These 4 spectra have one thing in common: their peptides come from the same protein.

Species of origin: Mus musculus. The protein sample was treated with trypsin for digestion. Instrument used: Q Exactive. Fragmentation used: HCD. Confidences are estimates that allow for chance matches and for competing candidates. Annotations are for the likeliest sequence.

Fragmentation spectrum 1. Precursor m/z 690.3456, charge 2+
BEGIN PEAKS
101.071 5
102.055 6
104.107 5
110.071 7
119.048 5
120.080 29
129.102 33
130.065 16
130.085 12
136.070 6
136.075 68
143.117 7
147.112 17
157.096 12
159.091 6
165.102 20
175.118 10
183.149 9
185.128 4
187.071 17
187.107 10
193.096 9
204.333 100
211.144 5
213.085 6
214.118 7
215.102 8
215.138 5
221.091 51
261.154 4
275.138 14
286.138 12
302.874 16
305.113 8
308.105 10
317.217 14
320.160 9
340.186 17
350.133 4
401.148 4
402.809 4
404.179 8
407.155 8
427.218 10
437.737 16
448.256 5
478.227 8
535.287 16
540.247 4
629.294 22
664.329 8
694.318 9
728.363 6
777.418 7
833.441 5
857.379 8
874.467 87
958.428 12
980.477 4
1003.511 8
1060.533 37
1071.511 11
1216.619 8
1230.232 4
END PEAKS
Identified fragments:
y1 +K: 147.112
y3 +AV: 317.217
y4 +M: 448.256
y5 +S: 535.287
y6 +E: 664.329
y7 +L: 777.418
y8 +P: 874.467
y8^2: 437.737
y9 +E: 1003.511
y10 +G: 1060.533
y12 +GV: 1216.619
b2 +YG: 221.091
b3 +V: 320.160
y1-18: 129.102
y1-17: 130.085
a2: 193.096
int GV: 157.096
int PL-28: 183.149
int GE: 187.071
int PL: 211.144
int GVG: 214.118
int VGE: 286.138
int EPL: 340.186
int PLES: 427.218
int PLESMA: 629.294
Imm-E: 102.055
Imm-Y: 136.075
Putative IDs: {"YGVGEPLESMAVK": "high, 99%"}

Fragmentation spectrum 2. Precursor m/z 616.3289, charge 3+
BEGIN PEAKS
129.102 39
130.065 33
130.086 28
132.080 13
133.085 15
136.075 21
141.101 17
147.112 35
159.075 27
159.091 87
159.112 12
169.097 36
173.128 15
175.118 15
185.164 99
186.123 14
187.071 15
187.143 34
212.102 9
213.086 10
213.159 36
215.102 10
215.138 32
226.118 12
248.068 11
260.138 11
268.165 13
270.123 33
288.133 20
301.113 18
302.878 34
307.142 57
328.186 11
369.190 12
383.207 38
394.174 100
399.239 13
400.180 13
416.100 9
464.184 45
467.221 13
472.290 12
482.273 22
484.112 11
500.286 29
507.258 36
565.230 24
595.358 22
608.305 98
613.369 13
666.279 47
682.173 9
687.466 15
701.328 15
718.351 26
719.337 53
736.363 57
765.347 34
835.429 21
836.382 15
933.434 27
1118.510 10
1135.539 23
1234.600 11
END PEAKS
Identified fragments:
y1 +K: 147.112
y2 +C[Carbamidomethyl]: 307.142
y3 +S: 394.174
y4 +L: 507.258
y5 +T: 608.305
y6 +Q: 736.363
y7 +V: 835.429
y10 +DAN: 1135.539
y11 +V: 1234.600
b2 +LV: 213.159
b3 +W: 399.239
b4 +T: 500.286
b5 +L: 613.369
y1-18: 129.102
y1-17: 130.086
y6-18: 718.351
y6-17: 719.337
y10-17: 1118.510
b4-18: 482.273
b5-18: 595.358
a2: 185.164
a4: 472.290
int DA-28: 159.075
int DA: 187.071
int TL-28: 187.143
int VD: 215.102
int TL: 215.138
int SC[Carbamidomethyl]: 248.068
int WT-28: 260.138
int WT-18: 270.123
int WT: 288.133
int DAN: 301.113
int LVD: 328.186
int VDAN: 400.180
Imm-W: 159.091
Putative IDs: {"LVWTLVDANVQTLSC[Carbamidomethyl]K": "high, 99%"}

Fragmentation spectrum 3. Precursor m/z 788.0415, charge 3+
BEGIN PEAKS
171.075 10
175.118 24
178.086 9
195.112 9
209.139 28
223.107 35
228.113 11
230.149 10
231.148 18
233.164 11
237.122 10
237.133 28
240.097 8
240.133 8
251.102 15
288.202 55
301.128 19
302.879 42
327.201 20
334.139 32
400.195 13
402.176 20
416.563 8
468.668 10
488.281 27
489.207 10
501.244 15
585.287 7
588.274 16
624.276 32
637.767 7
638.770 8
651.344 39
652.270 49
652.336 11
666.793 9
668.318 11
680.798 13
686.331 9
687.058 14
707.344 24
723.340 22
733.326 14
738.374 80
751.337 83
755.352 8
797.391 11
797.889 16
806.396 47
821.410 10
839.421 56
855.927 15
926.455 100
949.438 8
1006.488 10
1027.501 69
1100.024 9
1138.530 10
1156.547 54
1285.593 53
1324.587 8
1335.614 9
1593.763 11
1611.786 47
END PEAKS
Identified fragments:
y1 +R: 175.118
y2 +L: 288.202
y4 +AE: 488.281
y5 +Y: 651.344
y6 +S: 738.374
y7 +T: 839.421
y8 +S: 926.455
y9 +T: 1027.501
y10 +E: 1156.547
y11 +E: 1285.593
y12^2 +K: 707.344
y14 +PT: 1611.786
y14^2: 806.396
y15^2 +V: 855.927
y19^2: 1100.024
b2 +YS: 251.102
b5 +TYH: 652.270
b6 +V: 751.337
b8 +PT: 949.438
b11 +KEE: 1335.614
b11^2: 668.318
y7-18: 821.410
y10-18: 1138.530
y14-18: 1593.763
y14-18^2: 797.391
b3-18: 334.139
b6-18: 733.326
a2: 223.107
a5: 624.276
a6: 723.340
int HV-28: 209.139
int TK: 230.149
int HV: 237.133
int YH: 301.128
int PTK: 327.201
int YHV: 400.195
int TYH: 402.176
int STYH: 489.207
int TYHV: 501.244
int PTKEE: 585.287
int PTKEET: 686.331
y14-18^2 isotope: 797.889
Putative IDs: {"YSTYHVPTKEETSTSYAELR": "high, 99%"}

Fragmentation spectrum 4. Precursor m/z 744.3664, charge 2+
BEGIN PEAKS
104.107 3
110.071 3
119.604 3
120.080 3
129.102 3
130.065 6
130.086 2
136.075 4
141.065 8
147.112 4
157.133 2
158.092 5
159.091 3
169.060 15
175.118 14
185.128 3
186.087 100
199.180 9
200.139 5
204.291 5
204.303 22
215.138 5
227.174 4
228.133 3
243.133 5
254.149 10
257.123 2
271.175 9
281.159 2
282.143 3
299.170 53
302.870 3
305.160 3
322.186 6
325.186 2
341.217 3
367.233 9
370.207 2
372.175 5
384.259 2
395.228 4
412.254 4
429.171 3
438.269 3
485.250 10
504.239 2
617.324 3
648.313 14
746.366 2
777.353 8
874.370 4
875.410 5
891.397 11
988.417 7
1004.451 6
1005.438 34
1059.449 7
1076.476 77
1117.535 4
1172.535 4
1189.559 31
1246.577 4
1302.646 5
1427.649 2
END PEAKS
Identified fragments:
y1 +R: 175.118
y2 +F: 322.186
y3 +Y: 485.250
y4 +Y: 648.313
y5 +E: 777.353
y6 +N: 891.397
y7 +N: 1005.438
y8 +A: 1076.476
y9 +L: 1189.559
y10 +L: 1302.646
b2 +AN: 186.087
b3 +L: 299.170
b4 +L: 412.254
y2-17: 305.160
y6-17: 874.370
y7-17: 988.417
y8-17: 1059.449
y9-17: 1172.535
b2-17: 169.060
b3-18: 281.159
b3-17: 282.143
b4-17: 395.228
a2: 158.092
a3: 271.175
a4: 384.259
int LA-28: 157.133
int LA: 185.128
int LL-28: 199.180
int NL-28: 200.139
int LL: 227.174
int NL: 228.133
int NLL: 341.217
int ANNE: 429.171
Imm-F: 120.080
Imm-Y: 136.075
Putative IDs: {"ANLLANNEYYFR": "high, 99%"}

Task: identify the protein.
Titin (Ttn, A2ASS6).